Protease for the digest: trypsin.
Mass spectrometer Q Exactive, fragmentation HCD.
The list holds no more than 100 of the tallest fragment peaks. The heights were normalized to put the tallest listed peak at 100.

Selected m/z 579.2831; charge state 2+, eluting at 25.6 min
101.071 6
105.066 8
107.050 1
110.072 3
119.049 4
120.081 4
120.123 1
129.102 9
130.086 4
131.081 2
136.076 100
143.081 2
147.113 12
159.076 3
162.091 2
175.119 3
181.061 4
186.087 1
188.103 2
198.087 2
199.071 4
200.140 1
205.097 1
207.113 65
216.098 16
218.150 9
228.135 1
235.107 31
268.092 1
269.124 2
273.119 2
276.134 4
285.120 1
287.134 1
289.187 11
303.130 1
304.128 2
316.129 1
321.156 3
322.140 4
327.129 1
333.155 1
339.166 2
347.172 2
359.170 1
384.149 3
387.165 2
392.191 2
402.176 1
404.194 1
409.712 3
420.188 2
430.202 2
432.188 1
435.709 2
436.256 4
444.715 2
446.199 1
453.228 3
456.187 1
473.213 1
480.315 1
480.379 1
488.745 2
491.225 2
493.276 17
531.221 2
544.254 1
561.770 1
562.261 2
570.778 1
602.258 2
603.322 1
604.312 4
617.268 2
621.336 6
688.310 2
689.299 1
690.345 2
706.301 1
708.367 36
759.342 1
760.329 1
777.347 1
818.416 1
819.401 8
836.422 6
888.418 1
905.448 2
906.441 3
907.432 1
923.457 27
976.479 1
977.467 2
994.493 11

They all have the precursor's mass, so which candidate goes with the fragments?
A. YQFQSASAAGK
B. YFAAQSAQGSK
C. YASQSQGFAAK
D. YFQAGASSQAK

Choice C (YASQSQGFAAK).

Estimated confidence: 0.99
Peaks accounted for:
* 147.113 = y1
* 218.150 = y2
* 289.187 = y3
* 436.256 = y4
* 493.276 = y5
* 621.336 = y6
* 708.367 = y7
* 836.422 = y8
* 923.457 = y9
* 994.493 = y10
* 235.107 = b2
* 322.140 = b3
* 129.102 = y1-H2O
* 130.086 = y1-NH3
* 200.140 = y2-H2O
* 604.312 = y6-NH3
* 818.416 = y8-H2O
* 819.401 = y8-NH3
* 409.712 = y8-H2O^2+
* 905.448 = y9-H2O
* 453.228 = y9-H2O^2+
* 976.479 = y10-H2O
* 977.467 = y10-NH3
* 488.745 = y10-H2O^2+
* 304.128 = b3-H2O
* 432.188 = b4-H2O
* 207.113 = a2
* 131.081 = AS-CO internal
* 143.081 = AA internal
* 159.076 = AS internal
* 186.087 = QG internal
* 188.103 = SQ-CO internal
* 198.087 = SQ-H2O internal
* 205.097 = GF internal
* 216.098 = SQ internal
* 269.124 = ASQ-H2O internal
* 273.119 = SQG internal
* 276.134 = GFA internal
* 285.120 = SQS-H2O internal
* 287.134 = ASQ internal
* 303.130 = SQS internal
* 333.155 = QGF internal
* 347.172 = GFAA internal
* 404.194 = QGFA internal
* 420.188 = SQGF internal
* 101.071 = imm(Q)
* 120.081 = imm(F)
* 136.076 = imm(Y)